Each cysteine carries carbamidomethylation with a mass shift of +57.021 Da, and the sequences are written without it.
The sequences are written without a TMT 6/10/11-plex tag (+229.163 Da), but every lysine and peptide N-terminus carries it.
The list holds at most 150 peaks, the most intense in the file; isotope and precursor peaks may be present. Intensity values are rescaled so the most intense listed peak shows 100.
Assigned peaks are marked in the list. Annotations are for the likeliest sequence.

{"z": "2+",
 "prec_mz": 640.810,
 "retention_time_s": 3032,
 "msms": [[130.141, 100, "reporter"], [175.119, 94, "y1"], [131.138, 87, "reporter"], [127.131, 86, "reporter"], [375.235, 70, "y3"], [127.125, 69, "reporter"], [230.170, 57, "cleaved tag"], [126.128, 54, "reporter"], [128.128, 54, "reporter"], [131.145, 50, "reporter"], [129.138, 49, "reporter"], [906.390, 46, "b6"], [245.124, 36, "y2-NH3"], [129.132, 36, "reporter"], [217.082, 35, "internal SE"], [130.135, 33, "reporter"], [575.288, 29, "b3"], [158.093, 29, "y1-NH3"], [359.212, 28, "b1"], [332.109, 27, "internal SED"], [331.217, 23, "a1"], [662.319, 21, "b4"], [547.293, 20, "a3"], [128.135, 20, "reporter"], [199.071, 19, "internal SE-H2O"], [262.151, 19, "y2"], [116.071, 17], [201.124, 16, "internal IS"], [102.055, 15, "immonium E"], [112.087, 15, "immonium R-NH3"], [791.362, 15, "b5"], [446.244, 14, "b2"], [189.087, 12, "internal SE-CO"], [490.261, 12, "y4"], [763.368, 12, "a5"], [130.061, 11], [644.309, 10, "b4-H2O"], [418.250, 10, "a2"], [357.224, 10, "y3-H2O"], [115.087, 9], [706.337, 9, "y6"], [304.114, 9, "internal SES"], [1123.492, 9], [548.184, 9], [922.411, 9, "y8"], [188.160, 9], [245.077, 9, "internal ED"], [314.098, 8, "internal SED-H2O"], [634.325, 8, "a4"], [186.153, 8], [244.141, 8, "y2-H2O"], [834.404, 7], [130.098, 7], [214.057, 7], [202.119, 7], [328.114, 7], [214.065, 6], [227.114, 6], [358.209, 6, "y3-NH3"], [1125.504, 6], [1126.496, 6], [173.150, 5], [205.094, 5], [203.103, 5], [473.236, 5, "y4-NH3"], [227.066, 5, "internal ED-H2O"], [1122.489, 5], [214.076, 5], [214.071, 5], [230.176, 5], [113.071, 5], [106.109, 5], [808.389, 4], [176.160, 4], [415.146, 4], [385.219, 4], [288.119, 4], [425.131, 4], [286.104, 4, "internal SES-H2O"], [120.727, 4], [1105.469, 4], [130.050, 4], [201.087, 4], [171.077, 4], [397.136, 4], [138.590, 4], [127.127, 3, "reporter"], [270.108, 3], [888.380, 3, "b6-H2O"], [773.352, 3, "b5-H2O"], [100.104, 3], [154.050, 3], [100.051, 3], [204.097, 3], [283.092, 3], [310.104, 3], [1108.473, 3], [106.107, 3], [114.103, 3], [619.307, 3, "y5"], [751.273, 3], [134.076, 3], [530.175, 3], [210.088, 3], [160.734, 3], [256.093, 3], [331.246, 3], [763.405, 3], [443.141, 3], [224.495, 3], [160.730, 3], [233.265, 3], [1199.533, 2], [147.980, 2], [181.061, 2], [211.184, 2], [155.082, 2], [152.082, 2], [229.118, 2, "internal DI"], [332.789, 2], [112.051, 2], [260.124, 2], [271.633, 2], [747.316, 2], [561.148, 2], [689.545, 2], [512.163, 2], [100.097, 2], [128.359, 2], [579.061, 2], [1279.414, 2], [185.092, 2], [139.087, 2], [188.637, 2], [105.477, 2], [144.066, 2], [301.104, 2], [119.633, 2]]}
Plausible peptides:
1. ESESEDISR (99%)
Modified residues: only the fixed ones; Protein match: DNA polymerase alpha catalytic subunit (PolA1, P26019); Residues: 320-328; Neutral mass: 1279.605 Da; Order not fixed by the main ion series: none

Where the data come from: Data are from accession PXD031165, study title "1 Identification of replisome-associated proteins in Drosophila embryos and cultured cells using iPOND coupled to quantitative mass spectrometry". The sample was obtained from Drosophila melanogaster. EdU pulse (about 10 min) or thymidine chase (30 min), formaldehyde fixation, click biotinylation, streptavidin capture; trypsin digestion, TMT10plex labelling, MudPIT LC-MS/MS on Exploris 480 (embryos) or Q Exactive HF (S2 cells), Proteome Discoverer search results. Recorded for this sample: material: whole embryos; time: 3-5 h after egg laying (post-MZT); extract: iPOND streptavidin pull-down of EdU-labelled nascent chromatin; multiplexed conditions: EdU pulse and thymidine chase replicates. Cleavage enzyme: trypsin. The fragments were produced by HCD.